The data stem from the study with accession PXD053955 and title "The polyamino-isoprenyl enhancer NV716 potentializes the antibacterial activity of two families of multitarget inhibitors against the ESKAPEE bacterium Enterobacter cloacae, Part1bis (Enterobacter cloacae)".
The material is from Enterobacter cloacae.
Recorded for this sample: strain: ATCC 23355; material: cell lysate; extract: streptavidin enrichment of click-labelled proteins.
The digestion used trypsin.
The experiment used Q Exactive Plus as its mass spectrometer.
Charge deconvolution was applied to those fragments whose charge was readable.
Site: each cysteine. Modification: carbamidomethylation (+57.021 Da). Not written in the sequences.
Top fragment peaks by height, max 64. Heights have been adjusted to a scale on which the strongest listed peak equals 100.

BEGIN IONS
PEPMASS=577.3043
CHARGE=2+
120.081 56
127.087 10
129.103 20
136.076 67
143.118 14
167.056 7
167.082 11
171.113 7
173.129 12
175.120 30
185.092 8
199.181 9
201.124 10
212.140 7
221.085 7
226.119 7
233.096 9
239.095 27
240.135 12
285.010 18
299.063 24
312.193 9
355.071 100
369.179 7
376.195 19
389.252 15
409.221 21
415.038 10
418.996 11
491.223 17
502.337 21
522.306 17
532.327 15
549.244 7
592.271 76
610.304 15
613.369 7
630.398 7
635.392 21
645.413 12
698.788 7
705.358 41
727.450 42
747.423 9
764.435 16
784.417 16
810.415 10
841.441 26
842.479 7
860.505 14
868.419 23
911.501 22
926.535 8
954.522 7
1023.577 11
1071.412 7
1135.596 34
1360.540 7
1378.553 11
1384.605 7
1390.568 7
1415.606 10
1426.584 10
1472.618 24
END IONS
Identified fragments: 175.12 (y1 +R), 409.22 (y3 +YA), 522.31 (y4 +L), 635.39 (y5 +L), 764.44 (y6 +E), 911.50 (y7 +F), 120.08 (immonium F), 136.08 (immonium Y)
Best match: QNFELLYAR (0.99)
Precursor mass error: +1.1 ppm
Share of listed intensity explained: 22%
Measured neutral mass: 1152.594 Da
Order not fixed by the main ion series: Q1-N2, Y7-A8